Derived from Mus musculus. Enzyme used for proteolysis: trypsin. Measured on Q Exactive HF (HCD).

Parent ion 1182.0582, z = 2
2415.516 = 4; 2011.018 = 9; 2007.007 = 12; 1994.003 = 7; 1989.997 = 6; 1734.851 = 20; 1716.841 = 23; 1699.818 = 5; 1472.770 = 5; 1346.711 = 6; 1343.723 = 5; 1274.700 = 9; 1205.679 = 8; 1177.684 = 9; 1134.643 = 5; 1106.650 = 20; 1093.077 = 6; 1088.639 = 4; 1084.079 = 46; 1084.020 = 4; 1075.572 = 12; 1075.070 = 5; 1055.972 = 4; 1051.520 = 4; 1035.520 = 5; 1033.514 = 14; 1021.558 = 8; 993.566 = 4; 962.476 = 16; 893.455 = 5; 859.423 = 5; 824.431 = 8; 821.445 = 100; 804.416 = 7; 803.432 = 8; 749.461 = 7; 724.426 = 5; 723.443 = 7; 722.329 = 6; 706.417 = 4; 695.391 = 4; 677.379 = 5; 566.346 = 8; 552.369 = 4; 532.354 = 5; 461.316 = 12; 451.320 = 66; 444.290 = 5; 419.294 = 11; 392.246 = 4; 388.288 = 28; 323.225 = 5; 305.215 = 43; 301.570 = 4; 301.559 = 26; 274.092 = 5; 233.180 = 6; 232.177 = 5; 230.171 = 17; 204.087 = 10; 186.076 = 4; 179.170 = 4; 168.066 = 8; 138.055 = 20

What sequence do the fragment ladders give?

Charge 2+ and m/z 1182.0582 put the neutral mass of the precursor at 2362.102 Da.

Series: y; read from: C-terminus; start: water plus a proton (19.018):
y1 451.320: +432.302 = K(+304.21)
y2 566.346: +115.026 = D
y3 695.391: +129.045 = E
y4 824.431: +129.040 = E
Interval from the last y ion to the full peptide (MH+): 1538.68 = a gap (residues unknown)

Starting from a proton (1.007), the b series reads from the N-terminus:
b1 461.316: +460.309 = R with the terminal +304.21
b2 532.354: +71.038 = A
b4 706.417: +174.063 = perhaps A + C, or S + S (order unknown)
b5 821.445: +115.028 = D
b7 1021.558: +200.113 = perhaps L/I + S, or T + V (order unknown)
b8 1134.643: +113.085 = L/I
b9 1205.679: +71.036 = A

Given the precursor mass, the b ion at 1205.679 and the y ion at 824.431 break bonds that are 334.01 apart: a gap (residues unknown)

The steps fix (tmtpro)-RA{174.063}D{200.113}LA{334.01}EEDK(tmtpro), where a mass stands for residues that they leave open. L stands for leucine or isoleucine, which have the same mass.

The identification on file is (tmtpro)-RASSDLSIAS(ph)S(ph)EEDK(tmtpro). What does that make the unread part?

- SS: calculated 174.064, observed 174.063
- LS: calculated 200.116, observed 200.113
- S(ph)S(ph): calculated 333.997, observed 334.01
The whole peptide comes to 2362.095 Da, against 2362.102 measured.

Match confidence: near certain, 99%
Fragment annotation:
| m/z | ion |
|---|---|
| 451.32 | y1 |
| 566.35 | y2 |
| 695.39 | y3 |
| 824.43 | y4 |
| 461.32 | b1 |
| 532.35 | b2 |
| 706.42 | b4 |
| 821.45 | b5 |
| 1021.56 | b7 |
| 1134.64 | b8 |
| 1205.68 | b9 |
| 677.38 | y3-H2O |
| 893.46 | y5-H3PO4 |
| 803.43 | b5-H2O |
| 804.42 | b5-NH3 |
| 1274.70 | b10-H3PO4 |
| 993.57 | a7 |
| 1106.65 | a8 |
| 1177.68 | a9 |
| 305.22 | cleaved tag |